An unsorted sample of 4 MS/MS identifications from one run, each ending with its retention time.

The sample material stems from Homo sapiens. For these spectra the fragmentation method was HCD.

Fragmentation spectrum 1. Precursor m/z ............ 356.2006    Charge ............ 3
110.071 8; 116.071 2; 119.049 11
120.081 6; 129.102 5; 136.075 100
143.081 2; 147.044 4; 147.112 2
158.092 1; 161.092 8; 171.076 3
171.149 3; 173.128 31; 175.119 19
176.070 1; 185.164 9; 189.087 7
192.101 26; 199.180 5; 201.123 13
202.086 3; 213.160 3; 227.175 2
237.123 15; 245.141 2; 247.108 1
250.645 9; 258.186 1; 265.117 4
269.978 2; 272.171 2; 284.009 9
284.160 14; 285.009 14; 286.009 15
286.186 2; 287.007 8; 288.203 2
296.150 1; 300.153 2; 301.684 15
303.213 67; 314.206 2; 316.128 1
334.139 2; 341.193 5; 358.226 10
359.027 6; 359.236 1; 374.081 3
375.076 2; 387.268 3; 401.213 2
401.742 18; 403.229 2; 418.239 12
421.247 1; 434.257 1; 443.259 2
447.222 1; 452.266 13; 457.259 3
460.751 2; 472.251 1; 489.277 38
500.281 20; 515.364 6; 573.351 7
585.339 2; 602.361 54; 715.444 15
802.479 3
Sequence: YTSLLADKVG
P(correct): 90%
Alternative assignments: none close
Fragment annotation:
  136.08 imm(Y)
  237.12 a2
  245.14 y5++
  247.11 b2-H2O
  265.12 b2
  301.68 y6++
  334.14 b3-H2O
  358.23 y7++
  401.21 y4-NH3
  401.74 y8++
  418.24 y4
  443.26 y9-H2O++
  452.27 y9++
  472.25 y5-NH3
  489.28 y5
  585.34 y6-NH3
  602.36 y6
  715.44 y7
  802.48 y8
RT: 29.4 min

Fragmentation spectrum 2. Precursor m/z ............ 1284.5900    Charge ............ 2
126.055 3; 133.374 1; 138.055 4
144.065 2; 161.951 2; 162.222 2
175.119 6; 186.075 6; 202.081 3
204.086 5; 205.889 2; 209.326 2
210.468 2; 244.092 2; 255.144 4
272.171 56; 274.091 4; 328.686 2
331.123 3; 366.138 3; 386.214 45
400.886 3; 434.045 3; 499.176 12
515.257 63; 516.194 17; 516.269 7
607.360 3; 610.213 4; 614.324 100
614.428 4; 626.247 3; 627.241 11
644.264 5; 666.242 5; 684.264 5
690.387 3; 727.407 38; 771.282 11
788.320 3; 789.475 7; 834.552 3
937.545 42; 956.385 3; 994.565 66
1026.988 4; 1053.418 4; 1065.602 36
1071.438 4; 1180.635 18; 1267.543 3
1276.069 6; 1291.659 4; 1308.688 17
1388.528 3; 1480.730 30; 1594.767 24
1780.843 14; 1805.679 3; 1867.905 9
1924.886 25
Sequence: SNENAQGSWNGDQDAGPLLVENPR
P(correct): 99%
Alternative assignments: none close
Fragment annotation:
  175.12 y1
  202.08 b2
  244.09 internal-NE
  255.14 y2-NH3
  272.17 y2
  331.12 b3
  386.21 y3
  499.18 b5-NH3
  515.26 y4
  614.32 y5
  626.25 b6-H2O
  627.24 b6-NH3
  644.26 b6
  684.26 b7-NH3
  727.41 y6
  771.28 b8-NH3
  788.32 b8
  937.55 y8
  956.39 b9-H2O
  994.57 y9
  1026.99 y19++
  1065.60 y10
  1180.64 y11
  1276.07 p-NH3++
  1291.66 y12-NH3
  1308.69 y12
  1388.53 b13
  1480.73 y14
  1594.77 y15
  1780.84 y16
  1867.91 y17
RT: 39.8 min

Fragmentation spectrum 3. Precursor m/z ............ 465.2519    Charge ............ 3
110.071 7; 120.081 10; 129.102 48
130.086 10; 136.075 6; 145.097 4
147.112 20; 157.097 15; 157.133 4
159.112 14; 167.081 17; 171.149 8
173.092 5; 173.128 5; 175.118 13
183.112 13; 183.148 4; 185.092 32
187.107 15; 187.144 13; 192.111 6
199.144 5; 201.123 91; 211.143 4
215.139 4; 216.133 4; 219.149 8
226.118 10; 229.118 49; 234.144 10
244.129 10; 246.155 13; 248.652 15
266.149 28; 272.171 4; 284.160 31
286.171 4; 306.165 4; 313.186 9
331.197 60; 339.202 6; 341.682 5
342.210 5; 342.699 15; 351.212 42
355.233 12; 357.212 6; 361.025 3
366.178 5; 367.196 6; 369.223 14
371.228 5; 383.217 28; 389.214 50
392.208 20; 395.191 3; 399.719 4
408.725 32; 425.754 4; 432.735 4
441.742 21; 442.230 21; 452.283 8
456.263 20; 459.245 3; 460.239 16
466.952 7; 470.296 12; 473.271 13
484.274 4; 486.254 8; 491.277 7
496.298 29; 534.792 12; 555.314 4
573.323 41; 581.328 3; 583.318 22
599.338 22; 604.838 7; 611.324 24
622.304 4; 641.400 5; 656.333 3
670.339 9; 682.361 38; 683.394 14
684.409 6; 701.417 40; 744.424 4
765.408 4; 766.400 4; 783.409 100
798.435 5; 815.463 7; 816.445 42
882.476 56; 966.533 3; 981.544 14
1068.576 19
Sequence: VEPSVVTADLHAR
P(correct): 99%
Alternative assignments: none close
Fragment annotation:
  110.07 imm(H)
  175.12 y1
  192.11 y3++
  201.12 a2
  229.12 b2
  246.16 y2
  248.65 y4++
  266.15 internal-PSV-H2O
  284.16 internal-PSV
  306.17 y5++
  341.68 y6++
  366.18 internal-DLH
  371.23 internal-VVTA
  383.22 y3
  389.21 y11+++
  392.21 y7++
  395.19 b4-H2O
  432.74 y8-H2O++
  441.74 y8++
  459.25 p-H2O+++
  484.27 internal-PSVVT
  491.28 y9++
  496.30 y4
  534.79 y10++
  555.31 internal-PSVVTA
  583.32 y11++
  611.32 y5
  682.36 y6
  765.41 b8-H2O
  783.41 y7
  882.48 y8
  981.54 y9
  1068.58 y10
RT: 33.9 min

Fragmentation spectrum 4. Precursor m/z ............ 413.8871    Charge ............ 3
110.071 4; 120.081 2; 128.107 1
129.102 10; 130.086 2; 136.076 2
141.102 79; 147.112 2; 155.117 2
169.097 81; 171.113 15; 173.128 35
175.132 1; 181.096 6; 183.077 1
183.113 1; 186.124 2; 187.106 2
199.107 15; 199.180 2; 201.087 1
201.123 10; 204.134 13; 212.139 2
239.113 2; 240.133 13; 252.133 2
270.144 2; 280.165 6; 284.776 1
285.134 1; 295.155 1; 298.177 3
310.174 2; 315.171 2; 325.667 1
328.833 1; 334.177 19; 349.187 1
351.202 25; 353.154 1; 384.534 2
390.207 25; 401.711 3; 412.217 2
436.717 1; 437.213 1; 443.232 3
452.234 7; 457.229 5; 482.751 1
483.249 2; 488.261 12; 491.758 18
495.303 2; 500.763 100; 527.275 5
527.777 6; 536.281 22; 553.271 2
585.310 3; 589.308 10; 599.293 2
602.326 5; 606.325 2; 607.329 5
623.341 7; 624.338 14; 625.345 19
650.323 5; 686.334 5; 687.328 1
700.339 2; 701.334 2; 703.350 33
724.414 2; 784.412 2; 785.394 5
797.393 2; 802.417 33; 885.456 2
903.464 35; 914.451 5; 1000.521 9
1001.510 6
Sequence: APAPTVNTHFGK
P(correct): 99%
Alternative assignments: none close
Fragment annotation:
  110.07 imm(H)
  120.08 imm(F)
  129.10 y1-H2O
  130.09 y1-NH3
  141.10 a2
  147.11 y1
  169.10 b2
  171.11 internal-PT-CO
  173.13 internal-TV-CO
  181.10 internal-PT-H2O
  183.11 internal-TV-H2O
  186.12 y2-H2O
  187.11 y2-NH3
  199.11 internal-PT
  201.12 internal-TV
  204.13 y2
  212.14 a3
  239.11 internal-TH
  240.13 b3
  252.13 internal-APT-H2O
  270.14 internal-APT
  280.17 internal-PTV-H2O
  285.13 internal-HF
  295.16 y5++
  298.18 internal-PTV
  334.18 y3-NH3
  351.20 y3
  353.15 internal-NTH
  390.21 y11+++
  401.71 y7++
  412.22 internal-PTVN
  436.72 b9-NH3++
  443.23 y8-H2O++
  452.23 y8++
  488.26 y4
  491.76 y9-H2O++
  500.76 y9++
  527.28 y10-H2O++
  536.28 y10++
  589.31 y5
  650.32 internal-PTVNTH
  703.35 y6
  784.41 y7-H2O
  785.39 y7-NH3
  802.42 y7
  885.46 y8-H2O
  903.46 y8
  1000.52 y9
RT: 29.4 min